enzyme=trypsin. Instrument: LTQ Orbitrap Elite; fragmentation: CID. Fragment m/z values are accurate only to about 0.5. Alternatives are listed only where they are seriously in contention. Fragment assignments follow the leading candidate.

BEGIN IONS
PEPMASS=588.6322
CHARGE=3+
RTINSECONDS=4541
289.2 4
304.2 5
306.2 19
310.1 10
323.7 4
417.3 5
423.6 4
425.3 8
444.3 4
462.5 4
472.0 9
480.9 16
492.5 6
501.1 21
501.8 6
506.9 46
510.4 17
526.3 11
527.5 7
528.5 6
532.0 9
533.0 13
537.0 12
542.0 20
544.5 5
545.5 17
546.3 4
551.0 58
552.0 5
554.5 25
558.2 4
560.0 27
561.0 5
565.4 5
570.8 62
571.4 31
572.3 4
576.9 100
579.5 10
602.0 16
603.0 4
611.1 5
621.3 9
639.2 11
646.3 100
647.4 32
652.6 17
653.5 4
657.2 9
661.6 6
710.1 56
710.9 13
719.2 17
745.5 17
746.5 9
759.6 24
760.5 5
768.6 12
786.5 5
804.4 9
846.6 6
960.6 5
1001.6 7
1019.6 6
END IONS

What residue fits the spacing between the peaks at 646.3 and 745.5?
A gap of 99.2 fits valine (V), residue mass 99.1.

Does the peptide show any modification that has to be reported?
No, none.

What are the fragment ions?
y2 304.2 | y3 417.3 | y4 532.0 | y5 646.3 | y5 2+ 323.7 | y6 745.5 | y7 846.6 | y7 2+ 423.6 | y8 960.6 | y8 2+ 480.9 | y9 2+ 554.5 | y11 2+ 661.6 | y12 2+ 719.2 | y13 2+ 768.6 | b5 544.5 | b6 657.2 | b7 804.4 | b9 1019.6 | b9 2+ 510.4 | b10 2+ 560.0 | y8-H2O 2+ 472.0 | y9-H2O 2+ 545.5 | y10-H2O 2+ 602.0 | b3-H2O 310.1 | b4-H2O 425.3 | b5-H2O 526.3 | b6-H2O 639.2 | b9-H2O 1001.6 | b10-H2O 2+ 551.0 | y5 isotope 647.4 | y6 isotope 746.5

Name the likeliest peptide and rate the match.
* EVVDTLFNTVNDIER (0.99)

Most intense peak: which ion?
The ion at m/z 646.3 is y5, corresponding to the last 5 residues (NDIER), charge 1+.

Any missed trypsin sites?
The peptide contains none.

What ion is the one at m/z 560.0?
The peak at m/z 560.0 is the ion b10 2+, which here means the first 10 residues (EVVDTLFNTV), charge 2+.

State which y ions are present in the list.
y2, y3, y4, y5, y6, y7, y8, y9, y11, y12 and y13.